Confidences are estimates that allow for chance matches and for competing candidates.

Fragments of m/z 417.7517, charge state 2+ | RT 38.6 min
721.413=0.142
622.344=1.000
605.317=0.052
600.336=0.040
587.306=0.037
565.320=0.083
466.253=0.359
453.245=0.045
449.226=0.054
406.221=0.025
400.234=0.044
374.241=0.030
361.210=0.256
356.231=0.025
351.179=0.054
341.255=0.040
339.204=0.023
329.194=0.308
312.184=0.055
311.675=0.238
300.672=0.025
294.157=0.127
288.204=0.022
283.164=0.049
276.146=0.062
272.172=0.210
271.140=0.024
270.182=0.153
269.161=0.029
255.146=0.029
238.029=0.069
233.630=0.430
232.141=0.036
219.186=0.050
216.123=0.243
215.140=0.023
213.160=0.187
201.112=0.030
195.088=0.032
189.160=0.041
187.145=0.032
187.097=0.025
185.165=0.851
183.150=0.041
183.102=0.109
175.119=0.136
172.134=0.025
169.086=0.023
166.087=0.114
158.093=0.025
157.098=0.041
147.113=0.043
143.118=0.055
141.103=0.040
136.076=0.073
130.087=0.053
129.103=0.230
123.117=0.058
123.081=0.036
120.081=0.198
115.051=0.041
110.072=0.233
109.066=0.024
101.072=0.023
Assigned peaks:
175.119 y1 +R
272.172 y2 +P
329.194 y3 +G
466.253 y4 +H
233.630 y4(2+)
565.320 y5 +V
283.164 y5(2+)
622.344 y6 +G
311.675 y6(2+)
721.413 y7 +V
361.210 y7(2+)
213.160 b2 +LV
270.182 b3 +G
158.093 y1-17
255.146 y2-17
449.226 y4-17
605.317 y6-17
185.165 a2
129.103 internal VG-28
157.098 internal VG
195.088 internal HG
294.157 internal GVH
351.179 internal GVHG
110.072 imm H
Shortlist:
1) LVGVHGPR [secure]
Modifications: none
Calculated mass: 833.4872 Da
Explained intensity: 72%
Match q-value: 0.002
Source protein: Filamin-A (FLNA, P21333)
Location: 2591-2598
Organism: Homo sapiens
Specificity: one end was not made by the enzyme

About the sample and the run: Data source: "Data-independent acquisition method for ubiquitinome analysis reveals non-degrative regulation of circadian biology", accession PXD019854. The sample was sourced from Homo sapiens. The proteins were cleaved with trypsin. Acquisition: HCD on Q Exactive.